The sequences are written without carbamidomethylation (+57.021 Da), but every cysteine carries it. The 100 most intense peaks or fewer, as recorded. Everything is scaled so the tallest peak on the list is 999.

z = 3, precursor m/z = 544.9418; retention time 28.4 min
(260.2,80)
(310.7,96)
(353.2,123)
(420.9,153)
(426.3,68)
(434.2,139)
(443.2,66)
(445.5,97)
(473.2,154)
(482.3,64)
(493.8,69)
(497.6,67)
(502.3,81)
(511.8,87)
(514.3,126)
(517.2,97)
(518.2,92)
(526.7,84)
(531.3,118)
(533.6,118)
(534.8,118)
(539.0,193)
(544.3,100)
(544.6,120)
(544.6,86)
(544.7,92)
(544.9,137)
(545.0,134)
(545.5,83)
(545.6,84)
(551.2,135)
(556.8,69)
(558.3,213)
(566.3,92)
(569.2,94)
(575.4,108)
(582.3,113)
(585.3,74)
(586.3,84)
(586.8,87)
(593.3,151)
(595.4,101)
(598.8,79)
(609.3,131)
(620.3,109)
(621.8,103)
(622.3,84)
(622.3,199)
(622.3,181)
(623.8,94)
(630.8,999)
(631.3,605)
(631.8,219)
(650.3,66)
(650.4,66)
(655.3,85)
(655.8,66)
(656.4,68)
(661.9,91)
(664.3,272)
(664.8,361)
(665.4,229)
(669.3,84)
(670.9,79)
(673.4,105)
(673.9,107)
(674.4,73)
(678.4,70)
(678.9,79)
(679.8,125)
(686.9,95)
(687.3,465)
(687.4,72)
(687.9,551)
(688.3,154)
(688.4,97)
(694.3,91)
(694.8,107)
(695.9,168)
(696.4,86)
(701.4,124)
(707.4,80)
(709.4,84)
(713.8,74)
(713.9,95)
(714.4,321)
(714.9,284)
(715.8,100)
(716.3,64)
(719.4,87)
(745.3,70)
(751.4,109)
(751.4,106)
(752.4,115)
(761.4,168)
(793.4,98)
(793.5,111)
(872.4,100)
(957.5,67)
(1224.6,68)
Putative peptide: KDEEKMEIQEIQL - possible; or KDEEKMELQEIQL - possible
Interpreted peaks, taking the likeliest candidate: 260.2 y2, 872.4 y7, 761.4 b6, 687.3 b11++, 751.4 b12++, 678.4 b11-H2O++, 502.3 y4 or b4, 566.3 b9++ or y9++, 630.8 y10++ or b10++

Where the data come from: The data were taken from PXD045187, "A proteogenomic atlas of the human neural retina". The biological material was derived from Homo sapiens. Experimental condition: material: neural retina; clinical group: healthy (no visual impairment). Proteins were digested with chymotrypsin. For these measurements the instrument was timsTOF Pro 2. Fragment masses are of low resolution, good to about 0.5 m/z.